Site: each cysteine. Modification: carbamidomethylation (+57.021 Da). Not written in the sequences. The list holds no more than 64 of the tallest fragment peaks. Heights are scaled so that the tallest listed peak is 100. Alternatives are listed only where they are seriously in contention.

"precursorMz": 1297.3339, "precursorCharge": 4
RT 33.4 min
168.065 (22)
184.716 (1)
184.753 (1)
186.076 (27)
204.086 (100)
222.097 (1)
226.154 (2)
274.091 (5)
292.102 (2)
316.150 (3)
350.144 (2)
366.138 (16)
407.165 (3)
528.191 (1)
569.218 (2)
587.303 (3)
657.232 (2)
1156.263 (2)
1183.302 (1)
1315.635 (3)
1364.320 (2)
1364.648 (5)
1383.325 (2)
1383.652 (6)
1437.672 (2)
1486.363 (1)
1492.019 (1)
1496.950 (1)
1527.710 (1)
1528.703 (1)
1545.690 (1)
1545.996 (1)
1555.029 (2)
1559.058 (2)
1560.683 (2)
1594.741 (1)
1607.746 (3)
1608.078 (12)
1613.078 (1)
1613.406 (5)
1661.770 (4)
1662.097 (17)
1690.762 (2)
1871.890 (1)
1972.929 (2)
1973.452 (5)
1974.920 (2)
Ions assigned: no assignments
Peptide matches: not identified
Neutral mass: 5185.306 Da

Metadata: The proteins had been digested by trypsin. Fragmentation was carried out by HCD.